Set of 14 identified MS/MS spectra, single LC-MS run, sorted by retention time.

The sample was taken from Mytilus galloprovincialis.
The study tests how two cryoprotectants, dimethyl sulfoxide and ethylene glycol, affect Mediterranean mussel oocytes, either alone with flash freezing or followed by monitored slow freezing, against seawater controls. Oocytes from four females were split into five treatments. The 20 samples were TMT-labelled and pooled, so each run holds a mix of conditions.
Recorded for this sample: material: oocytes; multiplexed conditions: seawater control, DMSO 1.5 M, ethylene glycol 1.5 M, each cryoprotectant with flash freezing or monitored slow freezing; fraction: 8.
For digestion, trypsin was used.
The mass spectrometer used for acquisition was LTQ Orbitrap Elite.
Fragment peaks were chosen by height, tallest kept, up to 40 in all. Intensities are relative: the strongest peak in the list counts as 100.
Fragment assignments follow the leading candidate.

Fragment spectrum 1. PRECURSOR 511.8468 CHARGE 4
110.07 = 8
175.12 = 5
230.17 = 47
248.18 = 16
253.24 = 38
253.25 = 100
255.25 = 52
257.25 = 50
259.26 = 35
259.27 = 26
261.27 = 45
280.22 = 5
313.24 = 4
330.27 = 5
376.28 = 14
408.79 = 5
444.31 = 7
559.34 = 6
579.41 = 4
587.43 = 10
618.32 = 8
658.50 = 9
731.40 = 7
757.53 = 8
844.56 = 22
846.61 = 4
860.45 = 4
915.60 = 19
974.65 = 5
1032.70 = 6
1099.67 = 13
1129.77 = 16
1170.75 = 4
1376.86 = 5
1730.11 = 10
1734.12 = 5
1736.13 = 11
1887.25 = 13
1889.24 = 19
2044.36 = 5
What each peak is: 376.28 is y1 +K(+229.16), 846.61 is y3 +IK(+229.16), 1032.70 is y5 +SV, 1129.77 is y6 +P, 587.43 is b1 +(+229.16)-K(+229.16), 757.53 is b3 +VA, 844.56 is b4 +S, 915.60 is b5 +A, 1099.67 is b7 +PS, 658.50 is a2, 2044.36 is prec, 230.17 is whole tag
Interpretation: (+229.16)-K(+229.16)VASAPSVIK(+229.16)K(+229.16) (prob. 90%)
PTMs: a TMT 6/10/11-plex tag on the N-terminus, a TMT 6/10/11-plex tag on K1, a TMT 6/10/11-plex tag on K10 and a TMT 6/10/11-plex tag on K11 | Formula: C83[13C]16H174N18[15N]4O22 | Precursor error: -0.5 ppm | Intensity explained: 26% | Protein's organism: Mytilus galloprovincialis

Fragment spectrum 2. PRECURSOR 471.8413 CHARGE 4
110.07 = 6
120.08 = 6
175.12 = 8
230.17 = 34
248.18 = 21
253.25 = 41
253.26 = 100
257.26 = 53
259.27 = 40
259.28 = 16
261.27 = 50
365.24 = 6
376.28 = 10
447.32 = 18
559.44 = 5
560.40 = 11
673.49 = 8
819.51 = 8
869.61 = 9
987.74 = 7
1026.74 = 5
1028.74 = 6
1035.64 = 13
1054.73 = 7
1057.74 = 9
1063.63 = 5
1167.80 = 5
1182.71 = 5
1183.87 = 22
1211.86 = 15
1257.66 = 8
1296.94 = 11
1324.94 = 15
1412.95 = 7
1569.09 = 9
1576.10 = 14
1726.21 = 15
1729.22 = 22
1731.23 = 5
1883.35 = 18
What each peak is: 376.28 is y1 +K(+229.16), 447.32 is y2 +A, 560.40 is y3 +I, 673.49 is y4 +L, 869.61 is y6 +PV, 1211.86 is b5, 1324.94 is b6 +L, 987.74 is a3, 1183.87 is a5, 230.17 is whole tag
Interpretation: (+229.16)-AK(+229.16)K(+229.16)PVLIAK(+229.16) (prob. 90%)
PTMs: a TMT 6/10/11-plex tag on the N-terminus, a TMT 6/10/11-plex tag on K2, a TMT 6/10/11-plex tag on K3 and a TMT 6/10/11-plex tag on K9 | Formula: C78[13C]16H166N16[15N]4O18 | Precursor error: +13.4 ppm | Intensity explained: 22% | Protein's organism: Mytilus galloprovincialis

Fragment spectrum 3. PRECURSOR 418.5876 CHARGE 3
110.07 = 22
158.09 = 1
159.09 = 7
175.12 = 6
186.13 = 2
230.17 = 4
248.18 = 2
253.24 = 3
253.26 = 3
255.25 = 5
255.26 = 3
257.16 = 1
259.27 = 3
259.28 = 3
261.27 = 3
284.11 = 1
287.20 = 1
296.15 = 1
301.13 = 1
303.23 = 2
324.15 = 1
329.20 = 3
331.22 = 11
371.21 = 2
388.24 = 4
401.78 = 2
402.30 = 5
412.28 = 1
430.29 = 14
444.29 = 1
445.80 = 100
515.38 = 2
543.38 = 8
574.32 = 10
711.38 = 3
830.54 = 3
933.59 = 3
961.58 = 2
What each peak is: 175.12 is y1 +R, 388.24 is y3 +NV, 574.32 is y4 +W, 711.38 is y5 +H, 331.22 is b1 +(+229.16)-T, 430.29 is b2 +V, 543.38 is b3 +L, 158.09 is y1-NH3, 257.16 is y2-NH3, 371.21 is y3-NH3, 412.28 is b2-H2O, 303.23 is a1, 402.30 is a2, 515.38 is a3, 110.07 is imm(H), 159.09 is imm(W), 230.17 is whole tag
Interpretation: (+229.16)-TVLHWNVR (prob. 90%)
PTMs: a TMT 6/10/11-plex tag on the N-terminus | Formula: C55[13C]4H93N16[15N]O13 | Precursor error: +13.3 ppm | Intensity explained: 41% | Protein's organism: Mytilus galloprovincialis

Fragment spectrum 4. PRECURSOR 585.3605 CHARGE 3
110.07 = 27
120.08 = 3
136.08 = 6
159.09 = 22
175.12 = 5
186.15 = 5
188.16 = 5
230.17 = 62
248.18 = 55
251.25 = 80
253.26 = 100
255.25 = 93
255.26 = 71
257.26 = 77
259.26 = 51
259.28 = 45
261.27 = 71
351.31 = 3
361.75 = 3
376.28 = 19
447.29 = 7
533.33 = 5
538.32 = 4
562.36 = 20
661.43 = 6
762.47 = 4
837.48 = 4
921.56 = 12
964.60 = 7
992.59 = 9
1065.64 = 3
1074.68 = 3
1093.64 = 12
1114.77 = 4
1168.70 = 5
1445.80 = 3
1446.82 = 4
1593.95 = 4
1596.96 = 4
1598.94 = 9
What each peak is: 376.28 is y1 +K(+229.16), 562.36 is y2 +W, 661.43 is y3 +V, 762.47 is y4 +T, 921.56 is b4, 992.59 is b5 +A, 1093.64 is b6 +T, 538.32 is b6-H2O^2+, 964.60 is a5, 1065.64 is a6, 136.08 is imm(Y), 159.09 is imm(W), 230.17 is whole tag
Interpretation: (+229.16)-K(+229.16)YGNATVWK(+229.16) (prob. 90%)
PTMs: a TMT 6/10/11-plex tag on the N-terminus, a TMT 6/10/11-plex tag on K1 and a TMT 6/10/11-plex tag on K9 | Formula: C74[13C]12H135N16[15N]3O19 | Precursor error: +5.8 ppm | Intensity explained: 20% | Protein's organism: Mytilus galloprovincialis

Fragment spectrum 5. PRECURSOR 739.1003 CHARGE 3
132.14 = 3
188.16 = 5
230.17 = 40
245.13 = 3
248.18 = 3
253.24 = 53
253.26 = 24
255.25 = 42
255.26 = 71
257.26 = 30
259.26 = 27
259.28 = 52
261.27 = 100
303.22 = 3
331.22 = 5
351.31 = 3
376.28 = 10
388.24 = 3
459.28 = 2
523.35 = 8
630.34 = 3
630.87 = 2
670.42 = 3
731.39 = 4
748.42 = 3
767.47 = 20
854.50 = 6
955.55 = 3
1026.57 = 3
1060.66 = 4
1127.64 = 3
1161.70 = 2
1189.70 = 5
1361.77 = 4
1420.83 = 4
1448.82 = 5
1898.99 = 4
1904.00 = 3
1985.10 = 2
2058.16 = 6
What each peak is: 376.28 is y1 +K(+229.16), 523.35 is y2 +F, 670.42 is y3 +F, 767.47 is y4 +P, 854.50 is y5 +S, 955.55 is y6 +T, 1127.64 is y8 +TA, 331.22 is b1 +(+229.16)-T, 388.24 is b2 +G, 459.28 is b3 +A, 630.34 is b5 +GN, 731.39 is b6 +T, 1189.70 is b8 +K(+229.16)T, 630.87 is b9^2+ +A, 1448.82 is b11 +TS, 303.22 is a1, 1161.70 is a8, 1420.83 is a11, 230.17 is whole tag
Interpretation: (+229.16)-TGAGNTK(+229.16)TATSPFFK(+229.16) (prob. 99%)
PTMs: a TMT 6/10/11-plex tag on the N-terminus, a TMT 6/10/11-plex tag on K7 and a TMT 6/10/11-plex tag on K15 | Formula: C92[13C]12H166N21[15N]3O28 | Precursor error: +7.8 ppm | Intensity explained: 23% | Protein's organism: Mytilus galloprovincialis

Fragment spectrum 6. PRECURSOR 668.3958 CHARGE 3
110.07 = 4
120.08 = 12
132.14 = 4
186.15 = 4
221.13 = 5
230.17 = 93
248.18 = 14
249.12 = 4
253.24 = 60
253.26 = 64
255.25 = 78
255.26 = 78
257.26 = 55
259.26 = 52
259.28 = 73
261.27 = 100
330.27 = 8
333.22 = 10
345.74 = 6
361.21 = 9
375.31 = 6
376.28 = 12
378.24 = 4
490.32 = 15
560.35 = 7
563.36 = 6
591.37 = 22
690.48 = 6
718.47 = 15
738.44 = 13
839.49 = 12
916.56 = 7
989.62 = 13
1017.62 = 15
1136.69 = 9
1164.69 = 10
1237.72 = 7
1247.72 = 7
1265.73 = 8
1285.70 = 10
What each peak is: 376.28 is y1 +K(+229.16), 490.32 is y2 +N, 591.37 is y3 +T, 738.44 is y4 +F, 839.49 is y5 +T, 1285.70 is y9, 361.21 is b1 +(+229.16)-M, 718.47 is b2 +K(+229.16), 1017.62 is b5 +PTT, 1164.69 is b6 +F, 1265.73 is b7 +T, 1247.72 is b7-H2O, 333.22 is a1, 690.48 is a2, 1136.69 is a6, 120.08 is imm(F), 230.17 is whole tag
Interpretation: (+229.16)-MK(+229.16)PTTFTFTNK(+229.16) (prob. 99%)
PTMs: a TMT 6/10/11-plex tag on the N-terminus, a TMT 6/10/11-plex tag on K2 and a TMT 6/10/11-plex tag on K11 | Formula: C84[13C]12H154N17[15N]3O23S | Precursor error: +6.3 ppm | Intensity explained: 30% | Protein's organism: Mytilus galloprovincialis

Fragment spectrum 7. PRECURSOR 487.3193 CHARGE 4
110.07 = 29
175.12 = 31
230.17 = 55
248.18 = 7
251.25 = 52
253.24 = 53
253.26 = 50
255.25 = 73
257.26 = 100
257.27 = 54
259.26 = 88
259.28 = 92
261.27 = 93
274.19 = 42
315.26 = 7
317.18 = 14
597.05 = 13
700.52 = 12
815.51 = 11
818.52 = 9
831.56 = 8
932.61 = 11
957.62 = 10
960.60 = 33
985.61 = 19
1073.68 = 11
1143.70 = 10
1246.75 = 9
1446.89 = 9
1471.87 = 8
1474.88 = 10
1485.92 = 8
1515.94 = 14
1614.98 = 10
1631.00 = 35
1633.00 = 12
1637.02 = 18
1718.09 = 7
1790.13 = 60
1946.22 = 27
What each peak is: 175.12 is y1 +R, 274.19 is y2 +V, 1246.75 is y8, 700.52 is b2 +(+229.16)-LK(+229.16), 831.56 is b3 +M, 960.60 is b4 +E, 1073.68 is b5 +I, 315.26 is a1, 932.61 is a4, 230.17 is whole tag
Interpretation: (+229.16)-LK(+229.16)MEILK(+229.16)EVR (prob. 90%)
PTMs: a TMT 6/10/11-plex tag on the N-terminus, a TMT 6/10/11-plex tag on K2 and a TMT 6/10/11-plex tag on K7 | Formula: C80[13C]12H163N18[15N]3O21S | Precursor error: +5.9 ppm | Intensity explained: 18% | Protein's organism: Mytilus galloprovincialis

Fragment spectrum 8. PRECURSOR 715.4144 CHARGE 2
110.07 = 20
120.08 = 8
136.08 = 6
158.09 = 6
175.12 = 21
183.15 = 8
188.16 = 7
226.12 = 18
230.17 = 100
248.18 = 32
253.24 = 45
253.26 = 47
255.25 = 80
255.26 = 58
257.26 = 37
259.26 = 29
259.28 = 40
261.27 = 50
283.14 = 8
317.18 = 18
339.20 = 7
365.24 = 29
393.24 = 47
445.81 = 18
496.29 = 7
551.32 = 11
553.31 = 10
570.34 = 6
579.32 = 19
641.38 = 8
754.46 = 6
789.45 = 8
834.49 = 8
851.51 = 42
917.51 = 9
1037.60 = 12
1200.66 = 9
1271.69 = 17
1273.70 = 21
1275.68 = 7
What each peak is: 175.12 is y1 +R, 570.34 is y5, 641.38 is y6 +A, 754.46 is y7 +I, 851.51 is y8 +P, 1037.60 is y9 +W, 393.24 is b1 +(+229.16)-Y, 579.32 is b2 +W, 789.45 is b4 +PI, 917.51 is b6 +AG, 158.09 is y1-NH3, 496.29 is y4-NH3, 553.31 is y5-NH3, 834.49 is y8-NH3, 365.24 is a1, 551.32 is a2, 226.12 is internal AGP, 283.14 is internal GPQ, 339.20 is internal PQI, 136.08 is imm(Y), 230.17 is whole tag
Interpretation: (+229.16)-YWPIAGPQIR (prob. 99%)
PTMs: a TMT 6/10/11-plex tag on the N-terminus | Formula: C66[13C]4H105N16[15N]O15 | Precursor error: +4.3 ppm | Intensity explained: 41% | Protein's organism: Mytilus galloprovincialis

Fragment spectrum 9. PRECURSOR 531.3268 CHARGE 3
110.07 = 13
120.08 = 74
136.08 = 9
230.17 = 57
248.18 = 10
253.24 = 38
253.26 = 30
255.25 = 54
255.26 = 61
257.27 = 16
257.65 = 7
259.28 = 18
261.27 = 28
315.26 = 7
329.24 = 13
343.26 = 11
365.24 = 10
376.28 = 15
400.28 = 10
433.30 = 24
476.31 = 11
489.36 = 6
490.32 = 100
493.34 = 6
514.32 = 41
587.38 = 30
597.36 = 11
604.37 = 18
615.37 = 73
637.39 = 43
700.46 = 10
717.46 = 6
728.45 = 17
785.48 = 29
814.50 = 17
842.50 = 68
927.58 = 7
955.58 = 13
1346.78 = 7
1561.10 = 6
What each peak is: 376.28 is y1 +K(+229.16), 433.30 is y2 +G, 490.32 is y3 +G, 637.39 is y4 +F, 343.26 is b1 +(+229.16)-L, 400.28 is b2 +G, 514.32 is b3 +N, 615.37 is b4 +T, 728.45 is b5 +L, 785.48 is b6 +G, 842.50 is b7 +G, 955.58 is b8 +L, 597.36 is b4-H2O, 315.26 is a1, 587.38 is a4, 700.46 is a5, 814.50 is a7, 927.58 is a8, 120.08 is imm(F), 230.17 is whole tag
Interpretation: (+229.16)-LGNTLGGLFGGK(+229.16) (prob. 99%)
PTMs: a TMT 6/10/11-plex tag on the N-terminus and a TMT 6/10/11-plex tag on K12 | Formula: C67[13C]8H124N16[15N]2O19 | Precursor error: +5.4 ppm | Intensity explained: 64% | Protein's organism: Mytilus galloprovincialis

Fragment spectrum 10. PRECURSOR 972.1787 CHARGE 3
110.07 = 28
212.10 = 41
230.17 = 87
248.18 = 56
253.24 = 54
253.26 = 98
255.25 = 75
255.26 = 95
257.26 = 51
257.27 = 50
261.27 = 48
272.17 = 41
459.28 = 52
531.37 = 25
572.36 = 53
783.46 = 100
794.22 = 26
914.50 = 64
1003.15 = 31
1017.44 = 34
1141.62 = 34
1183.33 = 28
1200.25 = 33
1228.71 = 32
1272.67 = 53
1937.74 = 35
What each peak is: 272.17 is y2 +PR, 1272.67 is y11, 459.28 is b2 +(+229.16)-TQ, 572.36 is b3 +L, 783.46 is b5 +PN, 914.50 is b6 +M, 1141.62 is b8 +VQ, 230.17 is whole tag
Interpretation: (+229.16)-TQLPNMVQQMQNPNVQSFLTNPR (prob. 90%)
PTMs: a TMT 6/10/11-plex tag on the N-terminus | Formula: C122[13C]4H205N36[15N]O38S2 | Precursor error: +12.0 ppm | Intensity explained: 36% | Protein's organism: Mytilus galloprovincialis

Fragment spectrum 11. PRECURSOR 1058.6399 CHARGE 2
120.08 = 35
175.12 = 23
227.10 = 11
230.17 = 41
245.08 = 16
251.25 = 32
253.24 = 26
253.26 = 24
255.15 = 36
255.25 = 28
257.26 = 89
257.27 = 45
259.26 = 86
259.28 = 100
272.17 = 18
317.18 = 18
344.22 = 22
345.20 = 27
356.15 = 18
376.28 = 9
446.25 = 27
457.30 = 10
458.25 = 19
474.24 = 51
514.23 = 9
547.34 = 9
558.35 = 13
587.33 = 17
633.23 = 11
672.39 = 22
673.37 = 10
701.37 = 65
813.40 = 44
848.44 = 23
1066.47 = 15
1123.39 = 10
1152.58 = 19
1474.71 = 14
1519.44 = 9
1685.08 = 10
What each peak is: 376.28 is y1 +K(+229.16), 547.34 is y3 +GN, 344.22 is b1 +(+229.16)-N, 457.30 is b2 +L, 558.35 is b3 +T, 672.39 is b4 +N, 120.08 is imm(F), 230.17 is whole tag
Interpretation: (+229.16)-NLTNPNTVIFLIGNK(+229.16) (prob. 90%)
PTMs: a TMT 6/10/11-plex tag on the N-terminus and a TMT 6/10/11-plex tag on K15 | Formula: C91[13C]8H164N22[15N]2O26 | Precursor error: +9.2 ppm | Intensity explained: 15% | Protein's organism: Mytilus galloprovincialis

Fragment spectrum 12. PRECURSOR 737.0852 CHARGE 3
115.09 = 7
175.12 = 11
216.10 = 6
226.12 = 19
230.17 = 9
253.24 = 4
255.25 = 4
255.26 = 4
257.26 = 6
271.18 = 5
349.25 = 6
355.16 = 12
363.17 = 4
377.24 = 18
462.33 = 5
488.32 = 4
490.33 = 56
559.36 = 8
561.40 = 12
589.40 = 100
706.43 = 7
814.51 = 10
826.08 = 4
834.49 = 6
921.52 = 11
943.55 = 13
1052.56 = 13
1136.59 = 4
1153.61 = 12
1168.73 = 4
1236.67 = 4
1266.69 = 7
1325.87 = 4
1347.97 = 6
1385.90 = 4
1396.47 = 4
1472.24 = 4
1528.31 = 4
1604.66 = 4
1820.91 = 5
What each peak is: 175.12 is y1 +R, 488.32 is y4 +SII, 559.36 is y5 +A, 706.43 is y6 +F, 834.49 is y7 +Q, 921.52 is y8 +S, 1052.56 is y9 +M, 1153.61 is y10 +T, 1266.69 is y11 +L, 377.24 is b1 +(+229.16)-F, 490.33 is b2 +L, 589.40 is b3 +V, 814.51 is b5 +PQ, 943.55 is b6 +E, 271.18 is y2-NH3, 1136.59 is y10-NH3, 349.25 is a1, 462.33 is a2, 561.40 is a3, 216.10 is internal SQ, 226.12 is internal PQ, 355.16 is internal PQE, 363.17 is internal SQF, 230.17 is whole tag
Interpretation: (+229.16)-FLVPQELTMSQFASIIR (prob. 99%)
PTMs: a TMT 6/10/11-plex tag on the N-terminus | Formula: C99[13C]4H166N23[15N]O27S | Precursor error: +7.2 ppm | Intensity explained: 83% | Protein's organism: Mytilus galloprovincialis

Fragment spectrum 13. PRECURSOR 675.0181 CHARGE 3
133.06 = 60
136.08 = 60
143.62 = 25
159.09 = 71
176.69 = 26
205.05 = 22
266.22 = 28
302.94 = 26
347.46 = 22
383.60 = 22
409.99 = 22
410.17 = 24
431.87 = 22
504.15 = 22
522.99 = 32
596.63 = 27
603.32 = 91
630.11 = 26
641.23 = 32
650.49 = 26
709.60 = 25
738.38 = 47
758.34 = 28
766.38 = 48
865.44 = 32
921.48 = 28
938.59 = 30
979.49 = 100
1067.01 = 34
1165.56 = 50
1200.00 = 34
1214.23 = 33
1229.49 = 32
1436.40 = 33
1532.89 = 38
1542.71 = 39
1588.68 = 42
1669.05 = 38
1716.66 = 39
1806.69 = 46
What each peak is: 133.06 is y1 +N, 603.32 is b3 +(+229.16)-VC(+57.02)N, 766.38 is b4 +Y, 865.44 is b5 +V, 979.49 is b6 +N, 1165.56 is b7 +W, 738.38 is a4, 136.08 is imm(Y), 159.09 is imm(W)
Interpretation: (+229.16)-VC(+57.02)NYVNWIQQTIAAN (prob. 90%)
PTMs: a TMT 6/10/11-plex tag on the N-terminus and carbamidomethylation on C2 | Formula: C87[13C]4H140N23[15N]O26S | Precursor error: +6.4 ppm | Intensity explained: 38% | Protein's organism: Sus scrofa

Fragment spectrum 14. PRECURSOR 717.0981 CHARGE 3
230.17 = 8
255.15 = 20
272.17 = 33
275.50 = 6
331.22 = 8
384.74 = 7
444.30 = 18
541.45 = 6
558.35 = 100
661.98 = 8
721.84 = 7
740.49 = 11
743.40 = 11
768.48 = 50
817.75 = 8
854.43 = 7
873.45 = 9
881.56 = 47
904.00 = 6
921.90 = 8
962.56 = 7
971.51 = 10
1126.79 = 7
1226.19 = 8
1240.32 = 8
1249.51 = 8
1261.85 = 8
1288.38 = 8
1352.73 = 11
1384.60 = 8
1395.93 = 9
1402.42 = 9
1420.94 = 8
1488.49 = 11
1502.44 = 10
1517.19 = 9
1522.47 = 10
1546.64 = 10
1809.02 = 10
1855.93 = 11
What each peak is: 272.17 is y2 +PR, 743.40 is y7, 971.51 is y9 +VE, 331.22 is b1 +(+229.16)-T, 444.30 is b2 +L, 558.35 is b3 +N, 768.48 is b5 +PL, 881.56 is b6 +L, 255.15 is y2-NH3, 854.43 is y8-H2O, 740.49 is a5, 230.17 is whole tag
Interpretation: (+229.16)-TLNPLLIALVEGLTAEPR (prob. 90%)
PTMs: a TMT 6/10/11-plex tag on the N-terminus | Formula: C95[13C]4H170N23[15N]O28 | Precursor error: +0.2 ppm | Intensity explained: 58% | Protein's organism: Mytilus galloprovincialis